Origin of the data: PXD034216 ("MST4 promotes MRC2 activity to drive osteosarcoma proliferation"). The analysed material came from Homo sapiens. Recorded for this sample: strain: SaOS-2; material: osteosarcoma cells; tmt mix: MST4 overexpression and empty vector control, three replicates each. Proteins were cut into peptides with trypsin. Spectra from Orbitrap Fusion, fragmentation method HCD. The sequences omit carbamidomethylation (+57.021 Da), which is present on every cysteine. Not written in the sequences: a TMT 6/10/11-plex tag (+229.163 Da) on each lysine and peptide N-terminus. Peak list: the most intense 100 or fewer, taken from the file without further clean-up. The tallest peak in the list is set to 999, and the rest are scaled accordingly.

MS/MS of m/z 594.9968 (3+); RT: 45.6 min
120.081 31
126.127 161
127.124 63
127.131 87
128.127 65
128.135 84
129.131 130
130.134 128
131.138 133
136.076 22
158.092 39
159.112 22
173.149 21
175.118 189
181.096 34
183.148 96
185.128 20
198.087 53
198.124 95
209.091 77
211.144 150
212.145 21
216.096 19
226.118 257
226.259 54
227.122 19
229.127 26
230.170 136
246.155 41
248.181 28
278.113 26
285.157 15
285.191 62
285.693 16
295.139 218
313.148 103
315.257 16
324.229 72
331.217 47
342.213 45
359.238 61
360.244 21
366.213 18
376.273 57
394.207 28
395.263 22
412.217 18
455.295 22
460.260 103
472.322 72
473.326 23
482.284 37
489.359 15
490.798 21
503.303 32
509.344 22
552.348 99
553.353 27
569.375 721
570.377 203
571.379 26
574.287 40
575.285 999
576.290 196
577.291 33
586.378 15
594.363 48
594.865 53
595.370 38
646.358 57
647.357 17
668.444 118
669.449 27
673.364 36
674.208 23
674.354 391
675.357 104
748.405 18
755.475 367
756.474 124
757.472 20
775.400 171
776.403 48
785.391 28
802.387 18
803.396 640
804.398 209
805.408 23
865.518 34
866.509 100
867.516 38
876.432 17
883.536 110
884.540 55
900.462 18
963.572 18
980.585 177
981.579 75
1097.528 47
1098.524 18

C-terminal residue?
Residue: arginine (R).

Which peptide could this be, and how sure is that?
TEDVEPQSVPLLAR [secure]

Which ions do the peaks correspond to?
126.127 -> reporter ion, 127.124 -> reporter ion, 127.131 -> reporter ion, 128.127 -> reporter ion, 128.135 -> reporter ion, 129.131 -> reporter ion, 130.134 -> reporter ion, 131.138 -> reporter ion, 158.092 -> y1-NH3, 175.118 -> y1, 183.148 -> int. PL-CO, 185.128 -> int. LA, 198.087 -> int. QS-H2O, 198.124 -> int. PQ-CO, 211.144 -> int. PL, 212.145 -> int. PL isotope, 216.096 -> int. QS, 226.118 -> int. PQ, 227.122 -> int. PQ isotope, 229.127 -> y2-NH3, 230.170 -> tag ion, 246.155 -> y2, 285.191 -> y5^2+, 285.693 -> y5^2+ isotope, 295.139 -> int. PQS-H2O, 313.148 -> int. PQS, 324.229 -> int. PLL, 331.217 -> b1, 342.213 -> y3-NH3, 359.238 -> y3, 360.244 -> y3 isotope, 395.263 -> int. PLLA, 412.217 -> int. PQSV, 455.295 -> y4-NH3, 460.260 -> b2, 472.322 -> y4, 473.326 -> y4 isotope, 482.284 -> y9-NH3^2+, 490.798 -> y9^2+, 552.348 -> y5-NH3, 553.353 -> y5-NH3 isotope, 569.375 -> y5, 570.377 -> y5 isotope, 571.379 -> y5 2nd isotope, 575.285 -> b3, 576.290 -> b3 isotope, 577.291 -> b3 2nd isotope, 646.358 -> a4, 647.357 -> a4 isotope, 668.444 -> y6, 669.449 -> y6 isotope, 674.354 -> b4, 675.357 -> b4 isotope, 755.475 -> y7, 756.474 -> y7 isotope, 757.472 -> y7 2nd isotope, 775.400 -> a5, 776.403 -> a5 isotope, 785.391 -> b5-H2O, 803.396 -> b5, 804.398 -> b5 isotope, 805.408 -> b5 2nd isotope, 865.518 -> y8-H2O, 866.509 -> y8-NH3, 867.516 -> y8-NH3 isotope, 883.536 -> y8, 884.540 -> y8 isotope, 980.585 -> y9, 1097.528 -> b8-H2O, 1098.524 -> b8-H2O isotope

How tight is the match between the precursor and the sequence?
Computed m/z 594.9981, giving -2.3 ppm error.

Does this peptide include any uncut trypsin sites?
None were missed.

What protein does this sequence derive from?
Receptor-type tyrosine-protein phosphatase alpha (PTPRA, P18433), residues 197 to 210.